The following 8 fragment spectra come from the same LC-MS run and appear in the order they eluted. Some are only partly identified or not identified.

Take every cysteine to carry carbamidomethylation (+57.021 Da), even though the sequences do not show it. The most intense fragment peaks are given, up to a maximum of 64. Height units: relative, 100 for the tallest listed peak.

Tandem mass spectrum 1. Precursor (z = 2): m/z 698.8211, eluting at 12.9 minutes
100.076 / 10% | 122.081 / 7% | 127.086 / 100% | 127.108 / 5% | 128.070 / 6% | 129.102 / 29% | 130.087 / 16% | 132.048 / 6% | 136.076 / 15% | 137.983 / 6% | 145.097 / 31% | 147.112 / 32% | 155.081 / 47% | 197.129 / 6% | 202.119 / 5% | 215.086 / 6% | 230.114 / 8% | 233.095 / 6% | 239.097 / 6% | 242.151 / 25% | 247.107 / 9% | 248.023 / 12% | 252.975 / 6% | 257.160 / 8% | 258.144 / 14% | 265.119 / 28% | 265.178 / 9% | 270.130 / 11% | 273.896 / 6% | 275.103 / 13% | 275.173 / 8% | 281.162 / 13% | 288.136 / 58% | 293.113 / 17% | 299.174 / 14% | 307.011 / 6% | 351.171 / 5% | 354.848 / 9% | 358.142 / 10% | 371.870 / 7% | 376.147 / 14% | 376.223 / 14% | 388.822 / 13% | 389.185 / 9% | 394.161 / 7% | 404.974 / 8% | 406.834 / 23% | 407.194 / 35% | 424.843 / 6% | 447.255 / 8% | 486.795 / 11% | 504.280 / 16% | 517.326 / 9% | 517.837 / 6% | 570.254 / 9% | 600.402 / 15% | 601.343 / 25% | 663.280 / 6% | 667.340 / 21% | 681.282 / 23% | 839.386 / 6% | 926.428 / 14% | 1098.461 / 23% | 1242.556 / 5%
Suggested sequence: no confident match

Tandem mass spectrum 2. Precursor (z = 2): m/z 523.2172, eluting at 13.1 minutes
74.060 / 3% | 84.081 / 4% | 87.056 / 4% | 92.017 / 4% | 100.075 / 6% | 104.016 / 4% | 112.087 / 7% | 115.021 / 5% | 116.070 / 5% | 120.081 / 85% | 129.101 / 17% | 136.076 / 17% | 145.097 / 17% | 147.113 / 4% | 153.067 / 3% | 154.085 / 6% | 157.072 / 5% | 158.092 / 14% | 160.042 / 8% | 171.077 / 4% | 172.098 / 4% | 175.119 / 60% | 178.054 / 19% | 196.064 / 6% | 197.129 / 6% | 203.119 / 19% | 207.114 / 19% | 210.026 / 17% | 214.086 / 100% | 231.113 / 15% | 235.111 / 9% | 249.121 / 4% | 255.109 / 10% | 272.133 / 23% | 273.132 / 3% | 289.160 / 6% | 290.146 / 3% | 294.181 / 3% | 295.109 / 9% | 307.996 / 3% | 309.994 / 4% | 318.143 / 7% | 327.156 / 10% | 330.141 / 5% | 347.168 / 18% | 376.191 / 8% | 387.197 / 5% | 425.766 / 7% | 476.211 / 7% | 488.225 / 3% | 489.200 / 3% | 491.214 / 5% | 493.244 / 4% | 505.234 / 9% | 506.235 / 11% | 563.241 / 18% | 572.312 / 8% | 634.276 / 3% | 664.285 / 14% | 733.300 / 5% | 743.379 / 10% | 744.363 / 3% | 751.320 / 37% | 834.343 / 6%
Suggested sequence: FM[Oxidation]STSEGDR, probability 75%
Fragment matches:
74.060 / 3% (imm T) | 84.081 / 4% (unknown) | 87.056 / 4% (unknown) | 92.017 / 4% (unknown) | 100.075 / 6% (unknown) | 104.016 / 4% (unknown) | 112.087 / 7% (imm R-NH3) | 115.021 / 5% (unknown) | 116.070 / 5% (unknown) | 120.081 / 85% (imm F) | 129.101 / 17% (unknown) | 136.076 / 17% (unknown) | 145.097 / 17% (unknown) | 147.113 / 4% (unknown) | 153.067 / 3% (unknown) | 154.085 / 6% (unknown) | 157.072 / 5% (unknown) | 158.092 / 14% (y1-NH3) | 160.042 / 8% (unknown) | 171.077 / 4% (unknown) | 172.098 / 4% (unknown) | 175.119 / 60% (y1) | 178.054 / 19% (unknown) | 196.064 / 6% (unknown) | 197.129 / 6% (unknown) | 203.119 / 19% (unknown) | 207.114 / 19% (unknown) | 210.026 / 17% (unknown) | 214.086 / 100% (unknown) | 231.113 / 15% (b2-CH4SO) | 235.111 / 9% (unknown) | 249.121 / 4% (unknown) | 255.109 / 10% (unknown) | 272.133 / 23% (y2-H2O) | 273.132 / 3% (unknown) | 289.160 / 6% (unknown) | 290.146 / 3% (y2) | 294.181 / 3% (unknown) | 295.109 / 9% (b2) | 307.996 / 3% (unknown) | 309.994 / 4% (unknown) | 318.143 / 7% (b3-CH4SO) | 327.156 / 10% (unknown) | 330.141 / 5% (y3-NH3) | 347.168 / 18% (y3) | 376.191 / 8% (unknown) | 387.197 / 5% (unknown) | 425.766 / 7% (unknown) | 476.211 / 7% (y4) | 488.225 / 3% (unknown) | 489.200 / 3% (unknown) | 491.214 / 5% (p-CH4SO 2+) | 493.244 / 4% (unknown) | 505.234 / 9% (unknown) | 506.235 / 11% (unknown) | 563.241 / 18% (y5) | 572.312 / 8% (unknown) | 634.276 / 3% (unknown) | 664.285 / 14% (y6) | 733.300 / 5% (y7-H2O) | 743.379 / 10% (unknown) | 744.363 / 3% (unknown) | 751.320 / 37% (y7) | 834.343 / 6% (unknown)

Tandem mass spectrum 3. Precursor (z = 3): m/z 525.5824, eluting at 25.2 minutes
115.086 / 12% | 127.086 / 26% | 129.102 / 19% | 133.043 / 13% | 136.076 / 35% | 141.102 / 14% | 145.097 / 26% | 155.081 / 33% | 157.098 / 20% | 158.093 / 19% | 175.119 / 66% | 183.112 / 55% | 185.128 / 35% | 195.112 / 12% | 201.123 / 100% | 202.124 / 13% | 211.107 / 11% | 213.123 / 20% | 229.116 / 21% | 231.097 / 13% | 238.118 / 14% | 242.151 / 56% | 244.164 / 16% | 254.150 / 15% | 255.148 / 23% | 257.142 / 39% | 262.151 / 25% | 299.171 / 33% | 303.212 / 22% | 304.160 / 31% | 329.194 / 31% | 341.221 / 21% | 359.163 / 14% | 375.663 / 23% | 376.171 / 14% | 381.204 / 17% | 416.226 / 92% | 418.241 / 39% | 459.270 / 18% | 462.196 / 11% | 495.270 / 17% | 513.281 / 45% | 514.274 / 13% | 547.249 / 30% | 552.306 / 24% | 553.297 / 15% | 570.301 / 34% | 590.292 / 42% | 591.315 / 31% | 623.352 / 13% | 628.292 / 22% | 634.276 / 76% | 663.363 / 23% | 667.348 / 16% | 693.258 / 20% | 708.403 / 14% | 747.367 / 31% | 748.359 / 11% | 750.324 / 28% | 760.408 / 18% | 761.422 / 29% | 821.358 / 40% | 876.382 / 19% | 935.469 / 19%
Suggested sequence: [Acetyl]-AVTEQGAELSNEER, probability 80%
Fragment matches:
115.086 / 12% (unknown) | 127.086 / 26% (unknown) | 129.102 / 19% (unknown) | 133.043 / 13% (unknown) | 136.076 / 35% (unknown) | 141.102 / 14% (unknown) | 145.097 / 26% (unknown) | 155.081 / 33% (unknown) | 157.098 / 20% (unknown) | 158.093 / 19% (y1-NH3) | 175.119 / 66% (y1) | 183.112 / 55% (unknown) | 185.128 / 35% (a2) | 195.112 / 12% (b2-H2O) | 201.123 / 100% (unknown) | 202.124 / 13% (unknown) | 211.107 / 11% (unknown) | 213.123 / 20% (b2) | 229.116 / 21% (unknown) | 231.097 / 13% (unknown) | 238.118 / 14% (unknown) | 242.151 / 56% (unknown) | 244.164 / 16% (unknown) | 254.150 / 15% (unknown) | 255.148 / 23% (unknown) | 257.142 / 39% (unknown) | 262.151 / 25% (unknown) | 299.171 / 33% (unknown) | 303.212 / 22% (unknown) | 304.160 / 31% (y2) | 329.194 / 31% (unknown) | 341.221 / 21% (unknown) | 359.163 / 14% (unknown) | 375.663 / 23% (unknown) | 376.171 / 14% (unknown) | 381.204 / 17% (unknown) | 416.226 / 92% (unknown) | 418.241 / 39% (unknown) | 459.270 / 18% (unknown) | 462.196 / 11% (unknown) | 495.270 / 17% (unknown) | 513.281 / 45% (unknown) | 514.274 / 13% (unknown) | 547.249 / 30% (y4) | 552.306 / 24% (unknown) | 553.297 / 15% (unknown) | 570.301 / 34% (unknown) | 590.292 / 42% (unknown) | 591.315 / 31% (unknown) | 623.352 / 13% (unknown) | 628.292 / 22% (b6) | 634.276 / 76% (y5) | 663.363 / 23% (unknown) | 667.348 / 16% (unknown) | 693.258 / 20% (unknown) | 708.403 / 14% (unknown) | 747.367 / 31% (y6) | 748.359 / 11% (unknown) | 750.324 / 28% (unknown) | 760.408 / 18% (unknown) | 761.422 / 29% (unknown) | 821.358 / 40% (unknown) | 876.382 / 19% (unknown) | 935.469 / 19% (unknown)

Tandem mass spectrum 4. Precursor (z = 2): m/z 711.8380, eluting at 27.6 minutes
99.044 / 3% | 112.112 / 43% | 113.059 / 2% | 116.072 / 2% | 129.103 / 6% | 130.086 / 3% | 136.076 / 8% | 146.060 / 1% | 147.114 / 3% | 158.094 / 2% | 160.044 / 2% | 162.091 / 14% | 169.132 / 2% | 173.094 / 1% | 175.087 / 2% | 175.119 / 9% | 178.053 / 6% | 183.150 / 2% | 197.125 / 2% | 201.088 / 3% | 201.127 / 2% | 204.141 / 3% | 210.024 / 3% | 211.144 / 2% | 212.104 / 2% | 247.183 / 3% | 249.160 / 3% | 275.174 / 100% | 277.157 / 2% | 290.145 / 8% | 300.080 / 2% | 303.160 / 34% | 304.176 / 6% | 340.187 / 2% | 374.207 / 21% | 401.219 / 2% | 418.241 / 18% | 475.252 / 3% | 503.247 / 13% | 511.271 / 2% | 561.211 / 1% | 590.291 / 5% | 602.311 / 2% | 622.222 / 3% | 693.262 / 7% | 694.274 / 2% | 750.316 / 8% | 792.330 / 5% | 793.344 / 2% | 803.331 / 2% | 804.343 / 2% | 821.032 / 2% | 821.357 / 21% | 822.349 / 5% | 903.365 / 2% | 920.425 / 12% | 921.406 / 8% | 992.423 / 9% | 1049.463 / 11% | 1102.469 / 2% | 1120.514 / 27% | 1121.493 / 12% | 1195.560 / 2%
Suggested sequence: [Delta:H(2)C(2)]-YLAEVACGDDRK, probability 90%
Calculated mass: 1421.6609 Da | Mass error: +0.4 ppm | Explained intensity: 57% | Bond coverage: 8 of 11 | Source protein: 14-3-3 protein theta (Ywhaq, P68254) | Residues the ladder does not order: Y1-L2, G8-D9, D10-R11
Fragment matches:
99.044 / 3% (unknown) | 112.112 / 43% (unknown) | 113.059 / 2% (unknown) | 116.072 / 2% (unknown) | 129.103 / 6% (y1-H2O) | 130.086 / 3% (y1-NH3) | 136.076 / 8% (imm Y) | 146.060 / 1% (unknown) | 147.114 / 3% (y1) | 158.094 / 2% (unknown) | 160.044 / 2% (unknown) | 162.091 / 14% (a1) | 169.132 / 2% (unknown) | 173.094 / 1% (internal-AE-CO) | 175.087 / 2% (unknown) | 175.119 / 9% (unknown) | 178.053 / 6% (unknown) | 183.150 / 2% (unknown) | 197.125 / 2% (unknown) | 201.088 / 3% (internal-AE) | 201.127 / 2% (unknown) | 204.141 / 3% (unknown) | 210.024 / 3% (unknown) | 211.144 / 2% (unknown) | 212.104 / 2% (unknown) | 247.183 / 3% (unknown) | 249.160 / 3% (unknown) | 275.174 / 100% (a2) | 277.157 / 2% (unknown) | 290.145 / 8% (unknown) | 300.080 / 2% (unknown) | 303.160 / 34% (unknown) | 304.176 / 6% (unknown) | 340.187 / 2% (unknown) | 374.207 / 21% (b3) | 401.219 / 2% (y3-NH3) | 418.241 / 18% (y3) | 475.252 / 3% (a4) | 503.247 / 13% (b4) | 511.271 / 2% (unknown) | 561.211 / 1% (unknown) | 590.291 / 5% (y5) | 602.311 / 2% (b5) | 622.222 / 3% (unknown) | 693.262 / 7% (unknown) | 694.274 / 2% (unknown) | 750.316 / 8% (y6) | 792.330 / 5% (unknown) | 793.344 / 2% (unknown) | 803.331 / 2% (y7-H2O) | 804.343 / 2% (y7-NH3) | 821.032 / 2% (unknown) | 821.357 / 21% (y7) | 822.349 / 5% (unknown) | 903.365 / 2% (unknown) | 920.425 / 12% (y8) | 921.406 / 8% (unknown) | 992.423 / 9% (unknown) | 1049.463 / 11% (y9) | 1102.469 / 2% (b10-H2O) | 1120.514 / 27% (y10) | 1121.493 / 12% (unknown) | 1195.560 / 2% (unknown)

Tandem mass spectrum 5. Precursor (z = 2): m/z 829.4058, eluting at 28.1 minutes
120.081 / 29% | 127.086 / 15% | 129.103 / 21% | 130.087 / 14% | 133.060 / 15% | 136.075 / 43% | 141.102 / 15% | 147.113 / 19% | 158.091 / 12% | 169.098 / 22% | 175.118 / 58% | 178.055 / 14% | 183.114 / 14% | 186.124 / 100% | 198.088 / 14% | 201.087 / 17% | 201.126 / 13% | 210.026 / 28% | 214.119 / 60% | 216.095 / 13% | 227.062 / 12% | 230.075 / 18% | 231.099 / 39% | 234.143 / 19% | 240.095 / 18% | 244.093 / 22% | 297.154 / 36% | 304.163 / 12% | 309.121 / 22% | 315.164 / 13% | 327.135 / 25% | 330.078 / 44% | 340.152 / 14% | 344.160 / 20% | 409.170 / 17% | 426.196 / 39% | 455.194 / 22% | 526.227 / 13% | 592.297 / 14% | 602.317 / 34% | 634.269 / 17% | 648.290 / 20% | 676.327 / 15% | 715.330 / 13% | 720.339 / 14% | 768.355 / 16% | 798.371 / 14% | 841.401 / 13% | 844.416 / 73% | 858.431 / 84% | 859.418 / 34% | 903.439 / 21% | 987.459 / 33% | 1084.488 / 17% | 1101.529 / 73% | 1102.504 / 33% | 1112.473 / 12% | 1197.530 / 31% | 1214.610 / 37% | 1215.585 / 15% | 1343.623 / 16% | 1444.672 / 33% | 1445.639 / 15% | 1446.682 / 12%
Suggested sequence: NVTELNEPLSNE[Methyl]ER, probability 70%; or NVTELNEPLSNEE[Methyl]R, probability 10%; or NVTELNE[Methyl]PLSNEER, probability 5%
These differ only in where the modification sits.
Source protein: 14-3-3 protein gamma (Ywhag, P61982)
Fragment matches for the leading candidate:
120.081 / 29% (unknown) | 127.086 / 15% (unknown) | 129.103 / 21% (unknown) | 130.087 / 14% (unknown) | 133.060 / 15% (unknown) | 136.075 / 43% (unknown) | 141.102 / 15% (unknown) | 147.113 / 19% (unknown) | 158.091 / 12% (y1-NH3) | 169.098 / 22% (unknown) | 175.118 / 58% (y1) | 178.055 / 14% (unknown) | 183.114 / 14% (unknown) | 186.124 / 100% (a2) | 198.088 / 14% (unknown) | 201.087 / 17% (unknown) | 201.126 / 13% (unknown) | 210.026 / 28% (unknown) | 214.119 / 60% (b2) | 216.095 / 13% (unknown) | 227.062 / 12% (unknown) | 230.075 / 18% (unknown) | 231.099 / 39% (unknown) | 234.143 / 19% (unknown) | 240.095 / 18% (unknown) | 244.093 / 22% (unknown) | 297.154 / 36% (b3-H2O) | 304.163 / 12% (y2) | 309.121 / 22% (unknown) | 315.164 / 13% (b3) | 327.135 / 25% (unknown) | 330.078 / 44% (unknown) | 340.152 / 14% (unknown) | 344.160 / 20% (unknown) | 409.170 / 17% (unknown) | 426.196 / 39% (b4-H2O) | 455.194 / 22% (unknown) | 526.227 / 13% (unknown) | 592.297 / 14% (unknown) | 602.317 / 34% (unknown) | 634.269 / 17% (unknown) | 648.290 / 20% (y5) | 676.327 / 15% (unknown) | 715.330 / 13% (unknown) | 720.339 / 14% (unknown) | 768.355 / 16% (unknown) | 798.371 / 14% (unknown) | 841.401 / 13% (y7-NH3) | 844.416 / 73% (unknown) | 858.431 / 84% (y7) | 859.418 / 34% (unknown) | 903.439 / 21% (unknown) | 987.459 / 33% (y8) | 1084.488 / 17% (y9-NH3) | 1101.529 / 73% (y9) | 1102.504 / 33% (unknown) | 1112.473 / 12% (unknown) | 1197.530 / 31% (unknown) | 1214.610 / 37% (y10) | 1215.585 / 15% (unknown) | 1343.623 / 16% (y11) | 1444.672 / 33% (y12) | 1445.639 / 15% (unknown) | 1446.682 / 12% (unknown)

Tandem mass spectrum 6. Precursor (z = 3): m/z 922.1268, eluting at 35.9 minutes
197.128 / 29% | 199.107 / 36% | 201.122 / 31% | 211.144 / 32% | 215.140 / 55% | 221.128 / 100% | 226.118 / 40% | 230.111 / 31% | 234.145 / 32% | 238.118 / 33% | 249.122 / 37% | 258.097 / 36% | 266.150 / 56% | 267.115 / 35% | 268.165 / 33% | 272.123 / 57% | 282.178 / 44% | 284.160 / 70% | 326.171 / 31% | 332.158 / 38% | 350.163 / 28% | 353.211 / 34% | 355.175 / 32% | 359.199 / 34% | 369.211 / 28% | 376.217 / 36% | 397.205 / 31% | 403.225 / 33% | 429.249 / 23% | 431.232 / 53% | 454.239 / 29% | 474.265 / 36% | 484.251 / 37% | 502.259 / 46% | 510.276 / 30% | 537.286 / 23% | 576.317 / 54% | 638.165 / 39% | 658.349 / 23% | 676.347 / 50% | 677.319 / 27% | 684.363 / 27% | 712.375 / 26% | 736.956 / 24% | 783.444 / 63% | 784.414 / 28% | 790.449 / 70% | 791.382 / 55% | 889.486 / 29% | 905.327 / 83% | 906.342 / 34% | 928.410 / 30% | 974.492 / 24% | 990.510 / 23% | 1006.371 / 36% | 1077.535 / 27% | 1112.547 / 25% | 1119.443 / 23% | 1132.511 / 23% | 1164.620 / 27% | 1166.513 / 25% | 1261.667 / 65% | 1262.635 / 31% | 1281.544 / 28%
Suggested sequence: no confident match

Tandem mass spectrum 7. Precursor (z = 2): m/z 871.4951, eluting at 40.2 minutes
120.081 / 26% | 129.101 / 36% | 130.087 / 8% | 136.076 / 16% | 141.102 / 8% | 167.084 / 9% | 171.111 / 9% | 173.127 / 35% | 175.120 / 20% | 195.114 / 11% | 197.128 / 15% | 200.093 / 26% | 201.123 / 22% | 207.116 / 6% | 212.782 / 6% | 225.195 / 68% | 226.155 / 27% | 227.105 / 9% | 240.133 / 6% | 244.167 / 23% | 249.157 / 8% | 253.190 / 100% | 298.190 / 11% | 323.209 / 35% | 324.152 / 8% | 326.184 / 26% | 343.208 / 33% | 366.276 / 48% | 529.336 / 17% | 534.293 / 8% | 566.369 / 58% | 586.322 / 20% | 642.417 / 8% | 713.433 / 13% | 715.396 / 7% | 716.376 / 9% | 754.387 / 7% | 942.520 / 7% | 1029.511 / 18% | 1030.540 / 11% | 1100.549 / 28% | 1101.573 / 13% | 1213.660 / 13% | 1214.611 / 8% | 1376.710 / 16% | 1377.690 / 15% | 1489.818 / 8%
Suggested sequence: [Delta:H(2)C(2)]-LLIYLASNLESGVPAR, probability 40%
Fragment matches:
120.081 / 26% (unknown) | 129.101 / 36% (unknown) | 130.087 / 8% (unknown) | 136.076 / 16% (imm Y) | 141.102 / 8% (unknown) | 167.084 / 9% (unknown) | 171.111 / 9% (unknown) | 173.127 / 35% (unknown) | 175.120 / 20% (y1) | 195.114 / 11% (unknown) | 197.128 / 15% (internal-VP) | 200.093 / 26% (unknown) | 201.123 / 22% (unknown) | 207.116 / 6% (unknown) | 212.782 / 6% (unknown) | 225.195 / 68% (a2) | 226.155 / 27% (unknown) | 227.105 / 9% (unknown) | 240.133 / 6% (unknown) | 244.167 / 23% (unknown) | 249.157 / 8% (unknown) | 253.190 / 100% (b2) | 298.190 / 11% (unknown) | 323.209 / 35% (unknown) | 324.152 / 8% (unknown) | 326.184 / 26% (y3-NH3) | 343.208 / 33% (y3) | 366.276 / 48% (b3) | 529.336 / 17% (b4) | 534.293 / 8% (unknown) | 566.369 / 58% (unknown) | 586.322 / 20% (y6) | 642.417 / 8% (b5) | 713.433 / 13% (unknown) | 715.396 / 7% (unknown) | 716.376 / 9% (unknown) | 754.387 / 7% (unknown) | 942.520 / 7% (unknown) | 1029.511 / 18% (unknown) | 1030.540 / 11% (unknown) | 1100.549 / 28% (y11) | 1101.573 / 13% (unknown) | 1213.660 / 13% (y12) | 1214.611 / 8% (unknown) | 1376.710 / 16% (y13) | 1377.690 / 15% (unknown) | 1489.818 / 8% (y14)

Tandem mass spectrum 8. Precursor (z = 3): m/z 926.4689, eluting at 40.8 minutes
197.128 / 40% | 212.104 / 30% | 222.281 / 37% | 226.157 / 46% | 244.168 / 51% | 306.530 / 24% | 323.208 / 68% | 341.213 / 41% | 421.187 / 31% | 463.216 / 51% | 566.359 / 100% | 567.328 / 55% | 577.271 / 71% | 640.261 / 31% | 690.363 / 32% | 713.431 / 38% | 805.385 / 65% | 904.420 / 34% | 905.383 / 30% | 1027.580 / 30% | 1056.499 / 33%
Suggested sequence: not identified

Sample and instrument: The biological source of the sample is Mus musculus. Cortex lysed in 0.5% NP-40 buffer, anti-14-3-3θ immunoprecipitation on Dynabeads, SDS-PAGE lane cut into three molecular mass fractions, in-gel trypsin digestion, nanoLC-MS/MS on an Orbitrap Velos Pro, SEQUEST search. Recorded for this sample: material: cerebral cortex; genotype: 14-3-3θ S232A knock-in; sex: male; time: 3 months of age; extract: anti-14-3-3θ immunoprecipitation. Enzymatic digestion was performed using trypsin. Which instrument and fragmentation? LTQ Orbitrap Velos and HCD.